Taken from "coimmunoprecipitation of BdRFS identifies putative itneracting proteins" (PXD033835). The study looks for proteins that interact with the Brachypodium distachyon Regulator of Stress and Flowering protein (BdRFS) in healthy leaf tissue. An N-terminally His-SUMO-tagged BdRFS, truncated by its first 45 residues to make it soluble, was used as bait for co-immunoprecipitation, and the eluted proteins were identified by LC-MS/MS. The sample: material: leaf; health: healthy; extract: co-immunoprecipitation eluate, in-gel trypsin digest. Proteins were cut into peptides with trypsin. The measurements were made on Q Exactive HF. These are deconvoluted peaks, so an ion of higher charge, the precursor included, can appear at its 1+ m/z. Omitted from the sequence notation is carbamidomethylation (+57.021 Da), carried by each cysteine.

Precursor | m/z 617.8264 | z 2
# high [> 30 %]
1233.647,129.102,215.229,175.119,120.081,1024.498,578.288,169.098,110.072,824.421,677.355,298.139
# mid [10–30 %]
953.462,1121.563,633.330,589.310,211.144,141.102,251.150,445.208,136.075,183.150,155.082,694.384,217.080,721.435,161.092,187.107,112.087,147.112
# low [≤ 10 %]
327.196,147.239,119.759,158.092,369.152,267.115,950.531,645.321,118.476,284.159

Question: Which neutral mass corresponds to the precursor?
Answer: 1233.638 Da; that is (m/z − 1.00728) times 2.

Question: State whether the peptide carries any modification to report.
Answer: No, none.

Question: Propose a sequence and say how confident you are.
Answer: IPAEFVTSTNR (confidence 99%)

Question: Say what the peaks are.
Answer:
  112.087 imm. R-NH3
  120.081 imm. F
  158.092 y1-NH3
  175.119 y1
  183.150 a2
  211.144 b2
  298.139 internal PAE
  445.208 internal PAEF
  578.288 y5
  645.321 internal PAEFVT
  677.355 y6
  824.421 y7
  953.462 y8
  1024.498 y9
  1121.563 y10

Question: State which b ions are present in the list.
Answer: b2.

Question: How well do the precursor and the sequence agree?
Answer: m/z (calc) = 617.8250; error = +2.3 ppm.